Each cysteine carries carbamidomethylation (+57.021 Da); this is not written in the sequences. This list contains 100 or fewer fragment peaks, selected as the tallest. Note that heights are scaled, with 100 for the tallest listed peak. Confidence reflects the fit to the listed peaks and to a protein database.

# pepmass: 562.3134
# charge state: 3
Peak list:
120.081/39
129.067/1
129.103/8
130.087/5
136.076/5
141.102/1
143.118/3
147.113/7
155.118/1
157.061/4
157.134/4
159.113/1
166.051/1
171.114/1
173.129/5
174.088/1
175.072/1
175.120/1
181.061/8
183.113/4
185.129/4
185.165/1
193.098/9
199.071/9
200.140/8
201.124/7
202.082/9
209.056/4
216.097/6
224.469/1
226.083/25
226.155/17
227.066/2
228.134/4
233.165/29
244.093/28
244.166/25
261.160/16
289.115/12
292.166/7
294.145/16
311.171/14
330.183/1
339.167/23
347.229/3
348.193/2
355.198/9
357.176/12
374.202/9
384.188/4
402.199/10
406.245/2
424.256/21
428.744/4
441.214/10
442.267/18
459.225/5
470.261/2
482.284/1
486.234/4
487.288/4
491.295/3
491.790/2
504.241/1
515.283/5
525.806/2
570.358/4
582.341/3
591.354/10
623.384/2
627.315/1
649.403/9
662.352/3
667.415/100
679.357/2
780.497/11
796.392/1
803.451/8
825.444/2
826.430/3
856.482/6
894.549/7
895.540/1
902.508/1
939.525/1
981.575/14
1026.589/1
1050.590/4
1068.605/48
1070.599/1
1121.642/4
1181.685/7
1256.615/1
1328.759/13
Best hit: ENLFLSSNIPKPTPK
Match confidence: 0.99
Mods: none
Formula: C77H125N19O23
Monoisotopic mass: 1683.9196 Da
Precursor error: -0.7 ppm
Intensity explained: 76%
Cleavages seen: 12 of 14
Precursor neutral mass: 1683.918 Da
Order taken from the database: E1-N2, P12-T13
Annotated peaks: 667.415 [y6]; 1068.605 [y10]; 120.081 [imm F]; 233.165 [internal LF-CO]; 244.093 [b2]; 244.166 [y2]; 226.083 [b2-H2O]; 339.167 [b3-H2O]; 424.256 [y4-H2O]; 442.267 [y4]; 226.155 [y2-H2O]; 261.160 [internal LF]; 981.575 [y9]; 1328.759 [y12]; 289.115 [internal SSN]; 357.176 [b3]; 780.497 [y7]; 591.354 [y11^2+]; 402.199 [internal LSSN]; 202.082 [internal SN]; 649.403 [y6-H2O]; 129.103 [y1-H2O]; 200.140 [internal NL-CO]; 201.124 [internal LS]; 894.549 [y8]; 1181.685 [y11]; 147.113 [y1]; 216.097 [a2]; 130.087 [y1-NH3]; 173.129 [internal LS-CO]; 183.113 [internal LS-H2O]; 570.358 [y5]; 486.234 [b4-H2O]; 1050.590 [y10-H2O]; 228.134 [internal NL]; 157.061 [internal SS-H2O]; 491.295 [y9^2+]; 582.341 [y11-H2O^2+]; 662.352 [b12-NH3^2+]; 525.806 [y10-H2O^2+]; 348.193 [internal FLS]; 227.066 [b2-NH3]; 482.284 [y9-H2O^2+]; 504.241 [b4]; 330.183 [internal FLS-H2O]; 174.088 [internal SN-CO]; 175.072 [internal SS]

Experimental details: Organism: Verticillium dahliae JR2. Conditions of this sample: strain: JR2; material: mycelium; medium: potato dextrose medium; time: 72 h growth; extract: GFP-Trap affinity pull-down. The protease used was trypsin. What were the spectra measured on? Q Exactive HF. Peaks come from MaxQuant's processed lists, in which most multiply charged fragments are given as 1+.